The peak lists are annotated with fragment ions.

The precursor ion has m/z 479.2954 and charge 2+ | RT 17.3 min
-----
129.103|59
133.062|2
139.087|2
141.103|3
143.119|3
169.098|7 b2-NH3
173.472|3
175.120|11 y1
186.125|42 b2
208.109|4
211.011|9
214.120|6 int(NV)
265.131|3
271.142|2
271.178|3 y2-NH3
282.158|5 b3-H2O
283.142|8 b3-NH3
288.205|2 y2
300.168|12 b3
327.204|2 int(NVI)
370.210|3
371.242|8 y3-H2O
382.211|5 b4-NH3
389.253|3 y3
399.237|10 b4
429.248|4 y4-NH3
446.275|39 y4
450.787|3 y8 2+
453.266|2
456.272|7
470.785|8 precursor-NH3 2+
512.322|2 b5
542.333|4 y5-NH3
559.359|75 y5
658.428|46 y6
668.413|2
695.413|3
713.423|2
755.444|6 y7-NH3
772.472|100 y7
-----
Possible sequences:
- GKNVIGTIR: high
PTMs: none; Error: -0.5 ppm; Matched intensity: 79%; Bond coverage: 8 of 8; Source protein: Formate--tetrahydrofolate ligase (ftsH, Q1PUK7); Protein positions: 95-103; Organism: Kuenenia stuttgartiensis; Neutral mass: 956.576 Da; Order not fixed by the main ion series: none

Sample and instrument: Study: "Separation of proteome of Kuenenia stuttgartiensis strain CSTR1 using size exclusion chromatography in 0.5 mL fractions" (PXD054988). Taxonomy: Candidatus Kuenenia stuttgartensis. French press lysis, SEC (Superdex 200, 100 mM ammonium bicarbonate), GAPDH internal standard, DTT/IAA, trypsin digestion, C18 desalting, nano-LC-MS/MS on Orbitrap Fusion, 60 min gradient. Recorded for this sample: run type: fraction series; strain: CSTR1; material: cell extract; extract: size exclusion fraction F4 (0.5 mL); fraction: F4. Digestion of the proteins employed trypsin. Acquired on Orbitrap Fusion with HCD.